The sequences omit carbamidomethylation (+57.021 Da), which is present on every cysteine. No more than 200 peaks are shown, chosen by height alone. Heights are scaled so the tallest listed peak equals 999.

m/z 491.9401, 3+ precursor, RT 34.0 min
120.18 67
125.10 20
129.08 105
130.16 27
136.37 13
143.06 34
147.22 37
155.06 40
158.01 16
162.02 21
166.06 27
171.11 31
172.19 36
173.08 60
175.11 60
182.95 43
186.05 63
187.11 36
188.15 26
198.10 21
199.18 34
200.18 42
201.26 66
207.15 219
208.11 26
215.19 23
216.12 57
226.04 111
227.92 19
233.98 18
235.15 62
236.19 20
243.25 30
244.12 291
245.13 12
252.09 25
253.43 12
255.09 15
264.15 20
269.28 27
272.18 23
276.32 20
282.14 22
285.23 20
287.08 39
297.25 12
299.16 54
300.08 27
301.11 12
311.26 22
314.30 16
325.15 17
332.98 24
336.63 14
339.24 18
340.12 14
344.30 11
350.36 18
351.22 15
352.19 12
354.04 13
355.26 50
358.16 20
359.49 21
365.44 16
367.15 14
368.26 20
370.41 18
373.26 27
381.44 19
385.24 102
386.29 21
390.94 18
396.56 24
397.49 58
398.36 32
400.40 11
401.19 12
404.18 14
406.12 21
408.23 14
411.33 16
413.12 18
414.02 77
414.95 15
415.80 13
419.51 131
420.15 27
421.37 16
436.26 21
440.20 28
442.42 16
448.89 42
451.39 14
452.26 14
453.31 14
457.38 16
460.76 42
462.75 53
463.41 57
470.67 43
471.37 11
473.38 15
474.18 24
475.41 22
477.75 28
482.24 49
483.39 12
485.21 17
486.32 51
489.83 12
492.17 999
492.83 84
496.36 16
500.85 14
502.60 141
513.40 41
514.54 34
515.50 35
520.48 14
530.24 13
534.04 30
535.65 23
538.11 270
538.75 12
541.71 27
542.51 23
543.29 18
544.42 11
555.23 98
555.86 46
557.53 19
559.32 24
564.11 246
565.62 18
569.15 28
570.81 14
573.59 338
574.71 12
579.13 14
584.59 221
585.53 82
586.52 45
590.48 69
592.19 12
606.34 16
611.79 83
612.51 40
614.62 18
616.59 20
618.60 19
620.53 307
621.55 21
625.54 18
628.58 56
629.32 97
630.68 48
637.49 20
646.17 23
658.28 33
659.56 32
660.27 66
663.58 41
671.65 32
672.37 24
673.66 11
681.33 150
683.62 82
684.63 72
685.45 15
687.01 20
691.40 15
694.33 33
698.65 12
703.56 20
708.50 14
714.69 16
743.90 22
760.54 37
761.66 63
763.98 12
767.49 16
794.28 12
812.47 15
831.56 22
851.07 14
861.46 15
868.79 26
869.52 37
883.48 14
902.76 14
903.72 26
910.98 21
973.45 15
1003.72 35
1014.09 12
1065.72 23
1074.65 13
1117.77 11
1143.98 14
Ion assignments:
120.18  Imm-F
129.08  y1-H2O+
147.22  y1+
173.08  a2+
201.26  b2+
226.04  y2-H2O+
244.12  y2+
373.26  y3+
486.32  y4+
502.60  y9++
538.11  y10++
573.59  y11++
681.33  y13++
1003.72  y9+
1074.65  y10+
Proposed sequence: LSQAAGGKFQIEPK, probability 0.99
Modified residues: none | Calculated monoisotopic mass: 1472.7987 Da | Precursor error: -0.2 ppm | Intensity explained: 20% | Backbone bonds with an ion: 9 of 13 | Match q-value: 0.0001

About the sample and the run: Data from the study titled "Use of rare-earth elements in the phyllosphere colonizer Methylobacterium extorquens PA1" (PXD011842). The sample was obtained from Methylorubrum extorquens PA1. Experimental condition: strain: PA1; material: bacterial cells. Proteins were proteolysed with trypsin. The measurements used Orbitrap Fusion as the mass spectrometer and HCD for fragmentation. Fragment masses are of low resolution, good to about 0.5 m/z.